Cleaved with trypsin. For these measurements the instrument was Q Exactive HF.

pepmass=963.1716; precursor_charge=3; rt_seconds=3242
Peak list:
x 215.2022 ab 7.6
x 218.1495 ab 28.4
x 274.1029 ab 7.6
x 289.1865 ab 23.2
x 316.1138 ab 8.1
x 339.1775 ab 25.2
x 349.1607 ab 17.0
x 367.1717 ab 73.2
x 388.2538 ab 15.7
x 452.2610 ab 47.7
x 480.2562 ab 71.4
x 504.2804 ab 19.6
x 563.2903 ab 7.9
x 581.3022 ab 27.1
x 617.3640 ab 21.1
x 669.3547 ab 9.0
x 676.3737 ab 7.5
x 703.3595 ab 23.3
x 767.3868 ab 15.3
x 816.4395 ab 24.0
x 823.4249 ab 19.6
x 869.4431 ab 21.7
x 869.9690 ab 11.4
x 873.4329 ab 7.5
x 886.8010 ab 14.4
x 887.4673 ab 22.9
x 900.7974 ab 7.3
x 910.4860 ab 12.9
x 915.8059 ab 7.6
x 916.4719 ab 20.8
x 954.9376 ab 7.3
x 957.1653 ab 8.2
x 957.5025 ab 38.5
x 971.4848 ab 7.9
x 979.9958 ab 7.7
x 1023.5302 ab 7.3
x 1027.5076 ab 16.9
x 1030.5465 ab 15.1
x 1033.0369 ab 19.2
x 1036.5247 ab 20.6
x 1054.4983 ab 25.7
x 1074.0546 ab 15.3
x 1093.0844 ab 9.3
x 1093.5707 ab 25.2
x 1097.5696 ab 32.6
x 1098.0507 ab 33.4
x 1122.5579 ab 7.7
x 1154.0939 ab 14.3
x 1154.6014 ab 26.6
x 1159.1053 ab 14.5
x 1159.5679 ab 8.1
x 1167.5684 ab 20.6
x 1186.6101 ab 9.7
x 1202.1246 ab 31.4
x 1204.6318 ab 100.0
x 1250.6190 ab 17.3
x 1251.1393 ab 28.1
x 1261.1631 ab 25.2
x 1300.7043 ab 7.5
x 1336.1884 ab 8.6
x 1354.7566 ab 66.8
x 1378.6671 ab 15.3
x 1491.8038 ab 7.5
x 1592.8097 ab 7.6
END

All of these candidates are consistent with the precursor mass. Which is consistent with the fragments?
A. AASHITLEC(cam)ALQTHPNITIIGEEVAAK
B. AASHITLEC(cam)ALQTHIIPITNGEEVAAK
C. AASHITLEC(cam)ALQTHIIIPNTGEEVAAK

It is A, AASHITLEC(cam)ALQTHPNITIIGEEVAAK. Matched b and y ions by option: 23 for A, 20 for B and 20 for C.

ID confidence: confident
Labelled peaks: 1204.6318 y22 2+, 367.1717 b4, 480.2562 b5, 1354.7566 y13, 452.2610 a5, 957.5025 precursor-NH3 3+, 1097.5696 y20 2+, 218.1495 y2, 581.3022 b6, 1154.6014 y21 2+ M+1, 1054.4983 b10, 339.1775 a4, 1261.1631 y23 2+, 816.4395 y8, 703.3595 y7, 289.1865 y3, 1036.5247 b19 2+, 1167.5684 b11, 823.4249 b8, 1033.0369 y19 2+, 1250.6190 b23 2+, 349.1607 b4-H2O, 1027.5076 b19-H2O 2+, 388.2538 y4, 767.3868 b14 2+, 1378.6671 b13-H2O, 886.8010 y24 3+, 1154.0939 y21 2+, 1093.0844 b20 2+, 957.1653 precursor-H2O 3+, 316.1138 internal-GEE, 971.4848 b18-NH3 2+, 563.2903 b6-H2O, 979.9958 b18 2+, 915.8059 y25 3+, 676.3737 b7-H2O, 1491.8038 y14